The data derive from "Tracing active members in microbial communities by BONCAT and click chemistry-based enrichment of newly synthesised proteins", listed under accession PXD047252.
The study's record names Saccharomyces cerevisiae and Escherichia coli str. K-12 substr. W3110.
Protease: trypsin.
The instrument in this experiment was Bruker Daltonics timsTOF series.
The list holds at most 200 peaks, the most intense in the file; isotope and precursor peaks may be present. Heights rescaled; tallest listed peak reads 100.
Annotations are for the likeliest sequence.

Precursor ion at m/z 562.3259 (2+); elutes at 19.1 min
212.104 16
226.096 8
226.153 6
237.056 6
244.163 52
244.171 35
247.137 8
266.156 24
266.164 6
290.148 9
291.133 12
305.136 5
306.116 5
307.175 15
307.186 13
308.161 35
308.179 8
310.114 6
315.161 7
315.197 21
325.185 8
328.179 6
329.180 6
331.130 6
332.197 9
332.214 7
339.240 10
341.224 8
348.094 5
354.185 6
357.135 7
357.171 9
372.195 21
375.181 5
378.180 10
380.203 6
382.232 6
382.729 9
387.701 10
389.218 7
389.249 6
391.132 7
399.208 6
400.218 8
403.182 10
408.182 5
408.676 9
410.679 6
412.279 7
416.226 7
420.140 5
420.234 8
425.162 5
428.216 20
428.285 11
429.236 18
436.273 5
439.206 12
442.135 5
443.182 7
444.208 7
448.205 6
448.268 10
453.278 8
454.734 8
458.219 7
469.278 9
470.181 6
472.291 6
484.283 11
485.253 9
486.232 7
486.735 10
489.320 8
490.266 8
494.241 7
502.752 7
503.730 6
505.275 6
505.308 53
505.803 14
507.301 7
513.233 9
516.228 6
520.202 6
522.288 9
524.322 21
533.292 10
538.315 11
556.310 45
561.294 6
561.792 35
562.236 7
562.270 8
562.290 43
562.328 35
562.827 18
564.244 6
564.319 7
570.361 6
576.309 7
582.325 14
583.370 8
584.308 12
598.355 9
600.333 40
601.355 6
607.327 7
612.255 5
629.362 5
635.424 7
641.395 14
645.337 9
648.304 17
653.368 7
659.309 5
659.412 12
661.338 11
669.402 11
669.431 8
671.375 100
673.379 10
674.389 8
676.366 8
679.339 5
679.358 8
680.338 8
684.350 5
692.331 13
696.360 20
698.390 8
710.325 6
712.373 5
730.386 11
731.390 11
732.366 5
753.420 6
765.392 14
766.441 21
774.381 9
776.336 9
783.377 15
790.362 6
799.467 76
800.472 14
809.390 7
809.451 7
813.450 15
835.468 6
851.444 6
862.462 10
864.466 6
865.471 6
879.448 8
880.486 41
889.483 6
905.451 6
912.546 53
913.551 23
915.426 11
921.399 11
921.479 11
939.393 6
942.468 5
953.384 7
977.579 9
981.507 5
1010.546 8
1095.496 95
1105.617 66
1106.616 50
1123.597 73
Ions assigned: 244.163 y2 +PK, 315.197 y3 +A, 428.285 y4 +I, 600.333 y6 +GD, 671.375 y7 +A, 799.467 y8 +K, 912.546 y9 +L, 505.308 y10²⁺ +P, 212.104 b2 +NP, 325.185 b3 +L, 453.278 b4 +K, 524.322 b5 +A, 696.360 b7 +GD, 809.451 b8 +I, 880.486 b9 +A, 226.153 y2-H2O, 582.325 y6-H2O, 653.368 y7-H2O, 448.268 y9-NH3²⁺, 307.175 b3-H2O, 308.161 b3-NH3, 507.301 b5-NH3, 564.319 b6-NH3, 679.339 b7-NH3, 862.462 b9-H2O, 562.328 precursor²⁺, 339.240 int PLK, 562.827 precursor²⁺+i, 800.472 y8+i, 913.551 y9+i
Rank 1: NPLKAGDIAPK, probability 99%
Modified residues: none
Elemental formula: C50H86N14O15
Theoretical neutral mass: 1122.6397 Da
Order not shown by the fragments: G6-D7, P10-K11